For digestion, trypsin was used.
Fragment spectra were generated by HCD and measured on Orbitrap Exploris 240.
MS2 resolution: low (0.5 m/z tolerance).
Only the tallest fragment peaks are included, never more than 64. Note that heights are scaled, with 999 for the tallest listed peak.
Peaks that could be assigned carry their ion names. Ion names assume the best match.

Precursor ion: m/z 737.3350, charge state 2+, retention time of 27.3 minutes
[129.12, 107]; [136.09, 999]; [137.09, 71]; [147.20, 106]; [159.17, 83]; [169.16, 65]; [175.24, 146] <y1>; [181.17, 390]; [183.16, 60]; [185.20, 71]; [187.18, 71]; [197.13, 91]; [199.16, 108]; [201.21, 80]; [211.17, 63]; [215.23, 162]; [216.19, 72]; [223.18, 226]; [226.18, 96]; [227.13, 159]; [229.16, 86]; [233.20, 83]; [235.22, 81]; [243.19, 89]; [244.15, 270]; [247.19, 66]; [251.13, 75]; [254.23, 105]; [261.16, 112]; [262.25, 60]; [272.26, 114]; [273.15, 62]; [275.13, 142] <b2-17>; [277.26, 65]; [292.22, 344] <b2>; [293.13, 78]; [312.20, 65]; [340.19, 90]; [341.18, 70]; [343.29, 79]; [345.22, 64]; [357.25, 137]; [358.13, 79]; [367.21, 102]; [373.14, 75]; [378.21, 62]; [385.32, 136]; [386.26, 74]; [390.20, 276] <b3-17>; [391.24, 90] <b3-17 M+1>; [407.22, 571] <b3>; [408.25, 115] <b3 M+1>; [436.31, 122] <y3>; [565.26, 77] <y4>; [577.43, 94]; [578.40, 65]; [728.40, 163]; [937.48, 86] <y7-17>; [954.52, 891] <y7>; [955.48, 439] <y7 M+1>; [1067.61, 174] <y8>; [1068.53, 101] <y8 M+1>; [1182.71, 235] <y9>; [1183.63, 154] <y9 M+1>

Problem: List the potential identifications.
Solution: YQDLPEYENFR, probability 99%

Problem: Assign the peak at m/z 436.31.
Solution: Ion y3 is the peak at m/z 436.31: the last 3 residues (NFR), charge 1+.